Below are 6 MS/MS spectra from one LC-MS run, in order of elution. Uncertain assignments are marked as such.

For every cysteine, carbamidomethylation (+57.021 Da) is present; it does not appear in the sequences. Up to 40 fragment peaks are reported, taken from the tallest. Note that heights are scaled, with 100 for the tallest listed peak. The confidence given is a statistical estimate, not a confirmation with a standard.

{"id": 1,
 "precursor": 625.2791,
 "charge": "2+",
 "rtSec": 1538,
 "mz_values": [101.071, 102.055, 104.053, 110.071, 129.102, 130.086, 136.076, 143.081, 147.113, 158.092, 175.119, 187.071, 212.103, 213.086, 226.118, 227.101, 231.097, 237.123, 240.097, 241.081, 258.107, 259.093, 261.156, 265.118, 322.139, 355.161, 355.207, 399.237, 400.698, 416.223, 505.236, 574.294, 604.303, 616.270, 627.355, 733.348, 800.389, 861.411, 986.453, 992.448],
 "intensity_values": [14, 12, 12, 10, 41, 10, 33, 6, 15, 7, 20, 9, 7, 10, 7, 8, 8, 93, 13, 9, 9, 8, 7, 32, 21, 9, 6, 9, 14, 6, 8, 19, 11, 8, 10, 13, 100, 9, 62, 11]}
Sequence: QEMQEVQS[Formyl]SR
Match probability: 0.45
Not ruled out: QEMQEVQSS[Formyl]R - 0.45
Protein's organism: Homo sapiens; Precursor neutral mass: 1248.544 Da
Peak labels (top candidate): y1+ (175.119), a1+ (101.071), b2-H2O+ (240.097), y6+ (733.348), imm(M) (104.053), imm(E) (102.055), y8+ (992.448), y5+ (604.303), y7+ (861.411), b2-NH3+ (241.081), b2+ (258.107), y4+ (505.236), precursor-H2O++ (616.270), y1-NH3+ (158.092)

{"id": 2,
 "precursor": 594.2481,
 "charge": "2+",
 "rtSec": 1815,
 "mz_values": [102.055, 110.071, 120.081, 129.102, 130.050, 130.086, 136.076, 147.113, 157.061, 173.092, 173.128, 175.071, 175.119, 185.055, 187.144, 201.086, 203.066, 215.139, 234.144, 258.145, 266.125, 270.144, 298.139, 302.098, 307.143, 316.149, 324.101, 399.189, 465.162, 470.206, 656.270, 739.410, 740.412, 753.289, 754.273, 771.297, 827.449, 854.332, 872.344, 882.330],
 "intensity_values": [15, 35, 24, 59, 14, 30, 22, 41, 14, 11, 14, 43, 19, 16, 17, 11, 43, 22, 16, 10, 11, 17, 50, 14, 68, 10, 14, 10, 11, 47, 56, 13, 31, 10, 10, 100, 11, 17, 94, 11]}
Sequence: DSLTN[Deamidated]GEYCK
Match probability: 0.99
Calculated monoisotopic mass: 1186.4812 Da; Intensity explained: 76%; Bonds covered: 7 of 9; Protein's organism: Homo sapiens; Precursor neutral mass: 1186.482 Da
Peak labels: y6+ (771.297), y7+ (872.344), y2+ (307.143), y1-H2O+ (129.102), y5+ (656.270), b3-H2O+ (298.139), y3+ (470.206), b2+ (203.066), a2+ (175.071), y1+ (147.113), y1-NH3+ (130.086), int. LT (215.139), imm(Y) (136.076), int. LT-CO (187.144), y7-H2O+ (854.332), b2-H2O+ (185.055), imm(E) (102.055), int. N[Deamidated]GE (302.098), int. YC (324.101), int. N[Deamidated]GEY (465.162), b3+ (316.149), y6-H2O+ (753.289), y6-NH3+ (754.273), b4-H2O+ (399.189)

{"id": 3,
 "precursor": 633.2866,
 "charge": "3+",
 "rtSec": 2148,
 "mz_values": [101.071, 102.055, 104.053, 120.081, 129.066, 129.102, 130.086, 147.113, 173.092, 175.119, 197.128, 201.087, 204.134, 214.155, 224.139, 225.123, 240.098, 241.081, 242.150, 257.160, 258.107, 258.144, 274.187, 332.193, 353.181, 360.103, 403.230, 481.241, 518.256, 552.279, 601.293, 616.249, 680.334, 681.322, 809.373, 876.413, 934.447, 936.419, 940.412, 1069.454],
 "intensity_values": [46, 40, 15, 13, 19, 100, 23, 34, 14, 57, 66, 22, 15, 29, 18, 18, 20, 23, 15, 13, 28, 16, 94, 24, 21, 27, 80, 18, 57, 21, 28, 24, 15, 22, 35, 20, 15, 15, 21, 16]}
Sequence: QLQEAEQEMEEM[Oxidation]KEK via the M+2 peak
Match probability: 0.90
Calculated monoisotopic mass: 1894.8288 Da; Intensity explained: 45%; Bonds covered: 6 of 14; Protein's organism: Homo sapiens; Precursor neutral mass: 1896.838 Da (M+2 peak)
Peak labels: y1-H2O+ (129.102), a1+ (101.071), imm(E) (102.055), y6+ (809.373), y1+ (147.113), a2+ (214.155), y1-NH3+ (130.086), b6-H2O+ (681.322), y7+ (940.412), b3-NH3+ (353.181), b5-H2O+ (552.279), y7-CH4SO+ (876.413), b2-H2O+ (224.139), b2-NH3+ (225.123), b4-H2O+ (481.241), y2-H2O+ (258.144), y8+ (1069.454), imm(M) (104.053), y5+ (680.334), b2+ (242.150)

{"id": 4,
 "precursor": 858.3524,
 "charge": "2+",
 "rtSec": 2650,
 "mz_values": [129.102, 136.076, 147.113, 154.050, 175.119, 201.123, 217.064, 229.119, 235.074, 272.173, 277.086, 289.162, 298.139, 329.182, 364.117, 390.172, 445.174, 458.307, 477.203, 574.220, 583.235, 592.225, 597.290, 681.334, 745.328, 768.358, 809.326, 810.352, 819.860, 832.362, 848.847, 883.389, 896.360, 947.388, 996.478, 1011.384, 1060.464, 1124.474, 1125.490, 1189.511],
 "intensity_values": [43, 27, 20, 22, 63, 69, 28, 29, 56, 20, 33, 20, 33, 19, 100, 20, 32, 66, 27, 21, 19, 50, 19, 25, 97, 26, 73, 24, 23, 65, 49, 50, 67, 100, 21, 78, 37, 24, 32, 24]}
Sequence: DISM[Oxidation]EIDSPENMM[Dioxidation]R
Match probability: 0.45
Not ruled out: DISM[Oxidation]EIDSPENM[Dioxidation]MR - 0.40
Protein's organism: Homo sapiens; Precursor neutral mass: 1714.690 Da
Peak labels (top candidate): int. SM[Oxidation]E (364.117), y8+ (1011.384), y6+ (809.326), a2+ (201.123), y7+ (896.360), y1+ (175.119), b5+ (592.225), b3-H2O+ (298.139), b4-H2O+ (445.174), b2+ (229.119), int. ISM[Oxidation]E (477.203), y9+ (1124.474), b5-H2O+ (574.220), int. M[Oxidation]EI (390.172), y4+ (583.235)

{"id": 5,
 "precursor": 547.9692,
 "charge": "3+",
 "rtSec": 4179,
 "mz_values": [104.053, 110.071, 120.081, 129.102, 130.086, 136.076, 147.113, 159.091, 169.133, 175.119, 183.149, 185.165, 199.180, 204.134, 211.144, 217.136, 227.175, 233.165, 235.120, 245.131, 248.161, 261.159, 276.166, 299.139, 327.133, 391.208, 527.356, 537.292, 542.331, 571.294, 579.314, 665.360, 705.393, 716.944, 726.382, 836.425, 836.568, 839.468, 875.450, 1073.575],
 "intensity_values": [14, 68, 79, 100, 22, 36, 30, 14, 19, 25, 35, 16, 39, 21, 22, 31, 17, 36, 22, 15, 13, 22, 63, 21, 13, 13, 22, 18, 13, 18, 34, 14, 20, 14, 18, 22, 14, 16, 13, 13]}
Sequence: KYYLPHLFPSFTK via the M+1 peak
Match probability: 0.99
Calculated monoisotopic mass: 1639.8762 Da; Intensity explained: 44%; Bonds covered: 7 of 12; Protein's organism: Homo sapiens; Precursor neutral mass: 1640.886 Da (M+1 peak)
Peak labels: y1-H2O+ (129.102), imm(F) (120.081), imm(H) (110.071), imm(Y) (136.076), y5+ (579.314), y1+ (147.113), y1-NH3+ (130.086), y6+ (726.382), y9++ (537.292), y7+ (839.468), b5+ (665.360), y9+ (1073.575), y2+ (248.161)

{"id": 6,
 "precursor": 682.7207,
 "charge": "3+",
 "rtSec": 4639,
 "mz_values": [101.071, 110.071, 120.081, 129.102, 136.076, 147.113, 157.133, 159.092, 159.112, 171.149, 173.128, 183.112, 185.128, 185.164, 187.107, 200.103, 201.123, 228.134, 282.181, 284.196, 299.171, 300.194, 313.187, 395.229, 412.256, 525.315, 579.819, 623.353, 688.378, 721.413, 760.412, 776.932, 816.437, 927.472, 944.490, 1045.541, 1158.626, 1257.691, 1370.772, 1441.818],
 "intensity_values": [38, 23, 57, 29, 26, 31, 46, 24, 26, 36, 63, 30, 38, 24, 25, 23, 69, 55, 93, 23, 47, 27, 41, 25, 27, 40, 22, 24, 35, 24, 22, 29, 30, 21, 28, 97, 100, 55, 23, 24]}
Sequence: no peptide assigned
Precursor neutral mass: 2045.140 Da

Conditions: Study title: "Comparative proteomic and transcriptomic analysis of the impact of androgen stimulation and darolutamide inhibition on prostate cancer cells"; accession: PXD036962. Sample from Homo sapiens. Experimental condition: strain: VCaP; material: prostate cancer cell line. Protease: trypsin. MS/MS on Q Exactive Plus, fragmentation by HCD.